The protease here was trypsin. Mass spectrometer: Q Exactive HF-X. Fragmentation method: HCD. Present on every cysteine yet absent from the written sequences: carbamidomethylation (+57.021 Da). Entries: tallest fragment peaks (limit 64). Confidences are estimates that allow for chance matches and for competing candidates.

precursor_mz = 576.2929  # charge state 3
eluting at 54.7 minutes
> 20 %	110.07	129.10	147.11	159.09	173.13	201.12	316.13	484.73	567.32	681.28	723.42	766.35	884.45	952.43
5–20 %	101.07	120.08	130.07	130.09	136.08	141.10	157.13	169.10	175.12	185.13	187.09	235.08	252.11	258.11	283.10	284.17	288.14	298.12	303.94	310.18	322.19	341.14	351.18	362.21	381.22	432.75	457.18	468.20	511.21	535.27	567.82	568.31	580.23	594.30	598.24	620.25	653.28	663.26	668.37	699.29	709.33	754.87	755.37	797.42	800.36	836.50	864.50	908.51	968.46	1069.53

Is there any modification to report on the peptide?
No modification to report.

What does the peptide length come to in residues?
A total of 16 residues.

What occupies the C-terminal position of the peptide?
Lysine, i.e. K.

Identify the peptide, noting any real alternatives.
SIQESLGQSESLSPHK (0.99)

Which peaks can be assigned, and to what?
y1+ 147.11
y2+ 284.17
y3+ 381.22
y6+ 668.37
y7+ 797.42
y8+ 884.45
y10+ 1069.53
y10++ 535.27
b2+ 201.12
y1-H2O+ 129.10
y1-NH3+ 130.09
y14-H2O++ 754.87
y14-NH3++ 755.37
a2+ 173.13
immonium Q 101.07
immonium H 110.07

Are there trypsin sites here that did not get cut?
It has none.